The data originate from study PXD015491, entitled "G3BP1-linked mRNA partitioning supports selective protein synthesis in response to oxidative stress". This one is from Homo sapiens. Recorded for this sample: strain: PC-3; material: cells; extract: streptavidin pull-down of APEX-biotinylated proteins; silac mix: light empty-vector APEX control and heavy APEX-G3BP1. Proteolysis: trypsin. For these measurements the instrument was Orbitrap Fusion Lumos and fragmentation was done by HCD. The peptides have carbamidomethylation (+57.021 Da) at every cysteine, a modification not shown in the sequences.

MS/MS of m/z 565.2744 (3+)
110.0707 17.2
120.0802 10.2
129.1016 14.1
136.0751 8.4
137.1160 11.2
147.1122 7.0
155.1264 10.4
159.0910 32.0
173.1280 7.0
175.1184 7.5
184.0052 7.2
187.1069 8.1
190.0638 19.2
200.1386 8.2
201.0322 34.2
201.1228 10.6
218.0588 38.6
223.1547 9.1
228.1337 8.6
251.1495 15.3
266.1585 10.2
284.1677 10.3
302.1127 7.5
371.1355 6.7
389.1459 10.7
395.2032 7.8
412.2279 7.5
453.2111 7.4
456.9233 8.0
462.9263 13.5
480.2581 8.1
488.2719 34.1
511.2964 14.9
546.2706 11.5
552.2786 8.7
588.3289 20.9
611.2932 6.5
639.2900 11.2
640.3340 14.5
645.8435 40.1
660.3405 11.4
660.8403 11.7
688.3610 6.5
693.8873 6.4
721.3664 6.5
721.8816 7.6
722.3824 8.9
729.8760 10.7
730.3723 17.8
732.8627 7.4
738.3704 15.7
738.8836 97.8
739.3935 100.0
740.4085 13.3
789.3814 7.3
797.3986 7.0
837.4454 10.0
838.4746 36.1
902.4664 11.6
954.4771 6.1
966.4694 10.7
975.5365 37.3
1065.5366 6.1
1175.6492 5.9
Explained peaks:
mz,ion
738.8836,y12^2+
645.8435,y11^2+
218.0588,b2
975.5365,y8
838.4746,y7
488.2719,y8^2+
159.0910,immonium W
588.3289,y10^2+
190.0638,a2
730.3723,y12-NH3^2+
110.0707,immonium H
251.1495,int(IH)
511.2964,y4
640.3340,y5
546.2706,y13^3+
137.1160,y1-H2O
389.1459,int(WDS)
729.8760,y12-H2O^2+
201.1228,int(SI)
155.1264,y1
284.1677,y2
266.1585,y2-H2O
223.1547,int(IH-CO)
722.3824,y6-NH3
228.1337,int(VQ)
200.1386,int(VQ-CO)
395.2032,y3-NH3
412.2279,y3
302.1127,int(WD)
453.2111,int(DSIH)
173.1280,int(SI-CO)
371.1355,int(WDS-H2O)
1175.6492,y10
Candidate sequences:
- GCWDSIHVVEVQEK(+8)	99%
Formula: C67[13C]6H112N18[15N]2O24S
Calculated mass: 1692.8021 Da
Share of listed intensity explained: 60%
Cleavages seen: 11 of 13
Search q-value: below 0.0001
Protein match: F-actin-capping protein subunit beta (CAPZB, P47756)
Location: 146-159
Organism: Homo sapiens
Measured neutral mass: 1692.801 Da